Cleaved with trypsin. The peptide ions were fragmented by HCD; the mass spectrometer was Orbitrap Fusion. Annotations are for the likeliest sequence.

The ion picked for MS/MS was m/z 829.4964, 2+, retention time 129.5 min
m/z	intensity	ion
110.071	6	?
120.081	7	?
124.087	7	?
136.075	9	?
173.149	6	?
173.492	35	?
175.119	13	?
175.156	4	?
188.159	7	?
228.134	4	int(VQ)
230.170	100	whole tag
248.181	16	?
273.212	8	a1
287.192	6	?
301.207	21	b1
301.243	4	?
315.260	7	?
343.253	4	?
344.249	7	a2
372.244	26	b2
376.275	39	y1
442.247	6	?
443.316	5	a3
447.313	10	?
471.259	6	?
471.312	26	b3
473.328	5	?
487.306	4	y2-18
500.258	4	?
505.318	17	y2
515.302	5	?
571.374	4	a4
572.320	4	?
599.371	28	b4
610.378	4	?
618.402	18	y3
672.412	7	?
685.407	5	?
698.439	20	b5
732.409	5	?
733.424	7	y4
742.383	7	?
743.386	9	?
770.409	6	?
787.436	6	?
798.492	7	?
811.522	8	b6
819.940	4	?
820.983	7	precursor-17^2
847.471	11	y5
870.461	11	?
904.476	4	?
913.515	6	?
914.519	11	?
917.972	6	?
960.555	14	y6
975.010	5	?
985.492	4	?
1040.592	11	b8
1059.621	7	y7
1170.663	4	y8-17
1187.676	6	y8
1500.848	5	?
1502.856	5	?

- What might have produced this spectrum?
  * (tmt)-AAVQVLNDIEK(tmt) (confidence 99%)
Further peaks fit a co-eluting peptide: (tmt)-GVEGLIDIENPNR (2+), giving y1 (175.119), y4 (500.258), b3 (515.302), b4 (572.320), b5 (685.407), y6 (742.383), b6 (798.492), b7 (913.515)